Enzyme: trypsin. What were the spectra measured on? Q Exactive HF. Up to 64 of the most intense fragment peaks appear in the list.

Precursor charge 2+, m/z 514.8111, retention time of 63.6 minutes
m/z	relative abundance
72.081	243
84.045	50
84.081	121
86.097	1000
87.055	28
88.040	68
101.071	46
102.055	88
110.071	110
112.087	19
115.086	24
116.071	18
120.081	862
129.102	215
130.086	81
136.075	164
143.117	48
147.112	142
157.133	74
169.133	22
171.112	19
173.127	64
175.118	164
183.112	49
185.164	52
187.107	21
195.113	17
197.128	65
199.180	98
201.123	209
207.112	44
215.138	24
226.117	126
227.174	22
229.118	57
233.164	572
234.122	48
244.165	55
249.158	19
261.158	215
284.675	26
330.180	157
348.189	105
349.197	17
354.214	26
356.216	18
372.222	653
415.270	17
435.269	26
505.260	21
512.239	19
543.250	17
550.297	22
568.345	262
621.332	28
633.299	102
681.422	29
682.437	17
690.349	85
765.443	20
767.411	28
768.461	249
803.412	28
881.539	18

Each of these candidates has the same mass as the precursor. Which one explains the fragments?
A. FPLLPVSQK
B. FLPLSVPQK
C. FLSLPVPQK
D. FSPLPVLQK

C (FLSLPVPQK). Matches (b and y ions) = 3 for A, 5 for B, 9 for C and 3 for D.

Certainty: 0.99
Annotated peaks: immonium V at 72.081, immonium Q-NH3 at 84.045, immonium K-NH3 at 84.081, immonium L/I at 86.097, immonium Q at 101.071, immonium F at 120.081, y1-H2O at 129.102, y1-NH3 at 130.086, y1 at 147.112, int. PV-CO at 169.133, int. LS-CO at 173.127, int. LS-H2O at 183.112, int. PV at 197.128, int. LS at 201.123, int. PQ at 226.117, a2 at 233.164, b2 at 261.158, y5++ at 284.675, b3-H2O at 330.180, b3 at 348.189, y3-H2O at 354.214, y3 at 372.222, y5 at 568.345, y6 at 681.422, y7 at 768.461, y8 at 881.539